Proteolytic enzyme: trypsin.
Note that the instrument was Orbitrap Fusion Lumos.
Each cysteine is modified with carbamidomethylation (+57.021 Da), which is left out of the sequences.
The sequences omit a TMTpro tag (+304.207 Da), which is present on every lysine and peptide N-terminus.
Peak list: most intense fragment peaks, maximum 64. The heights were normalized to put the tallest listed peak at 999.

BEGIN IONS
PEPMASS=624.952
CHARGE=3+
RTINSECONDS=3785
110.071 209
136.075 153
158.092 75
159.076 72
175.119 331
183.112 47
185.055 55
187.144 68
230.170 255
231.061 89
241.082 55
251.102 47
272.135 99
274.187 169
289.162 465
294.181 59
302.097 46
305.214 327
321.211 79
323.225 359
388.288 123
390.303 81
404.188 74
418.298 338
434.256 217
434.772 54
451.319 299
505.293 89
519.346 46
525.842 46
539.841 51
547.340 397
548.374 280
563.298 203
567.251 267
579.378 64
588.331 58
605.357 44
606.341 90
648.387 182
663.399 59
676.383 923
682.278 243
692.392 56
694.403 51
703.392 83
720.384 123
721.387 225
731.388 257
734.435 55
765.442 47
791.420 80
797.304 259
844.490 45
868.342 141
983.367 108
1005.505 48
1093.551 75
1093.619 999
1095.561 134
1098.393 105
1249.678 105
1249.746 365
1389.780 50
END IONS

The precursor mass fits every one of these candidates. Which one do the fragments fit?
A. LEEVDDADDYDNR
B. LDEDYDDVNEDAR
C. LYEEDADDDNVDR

Chosen: A (LEEVDDADDYDNR).

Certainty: 0.99
Assigned peaks: 175.119 y1 | 289.162 y2 | 404.188 y3 | 567.251 y4 | 682.278 y5 | 797.304 y6 | 868.342 y7 | 983.367 y8 | 1098.393 y9 | 418.298 b1 | 547.340 b2 | 676.383 b3 | 1005.505 b6 | 158.092 y1-NH3 | 272.135 y2-NH3 | 390.303 a1 | 519.346 a2 | 648.387 a3 | 231.061 DD internal | 302.097 DDA internal | 136.075 Imm-Y | 305.214 intact tag